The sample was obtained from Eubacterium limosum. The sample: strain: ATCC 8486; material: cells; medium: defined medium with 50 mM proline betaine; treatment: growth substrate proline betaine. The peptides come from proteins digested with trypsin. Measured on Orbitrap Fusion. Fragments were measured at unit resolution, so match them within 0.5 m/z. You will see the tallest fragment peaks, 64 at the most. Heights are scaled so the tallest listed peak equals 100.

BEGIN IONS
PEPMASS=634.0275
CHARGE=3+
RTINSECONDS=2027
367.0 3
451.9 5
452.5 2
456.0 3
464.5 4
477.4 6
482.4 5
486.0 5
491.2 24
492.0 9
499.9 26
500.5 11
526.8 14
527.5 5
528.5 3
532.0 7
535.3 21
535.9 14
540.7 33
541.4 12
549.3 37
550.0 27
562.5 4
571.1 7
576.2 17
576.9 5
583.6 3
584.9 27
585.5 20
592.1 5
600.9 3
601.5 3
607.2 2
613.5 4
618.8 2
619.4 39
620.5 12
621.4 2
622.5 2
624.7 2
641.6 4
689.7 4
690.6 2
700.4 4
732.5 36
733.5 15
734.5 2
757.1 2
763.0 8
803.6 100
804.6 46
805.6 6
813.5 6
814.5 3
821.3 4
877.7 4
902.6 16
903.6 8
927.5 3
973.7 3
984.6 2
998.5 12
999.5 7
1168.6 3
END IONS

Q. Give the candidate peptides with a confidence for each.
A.
1. FGTSHGLLNAVALPYVLK (firm)

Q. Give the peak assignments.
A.
- y8++, 451.9
- b9++, 464.5
- b10++, 499.9
- b11++, 549.3
- b12++, 584.9
- y11++, 600.9
- y5, 619.4
- y5 isotope, 620.5
- b13++, 641.6
- b7, 700.4
- y6, 732.5
- y6 isotope, 733.5
- y7, 803.6
- y7 isotope, 804.6
- b8, 813.5
- b8 isotope, 814.5
- y8, 902.6
- y8 isotope, 903.6
- b9, 927.5
- y9, 973.7
- b10, 998.5
- b10 isotope, 999.5
- b12, 1168.6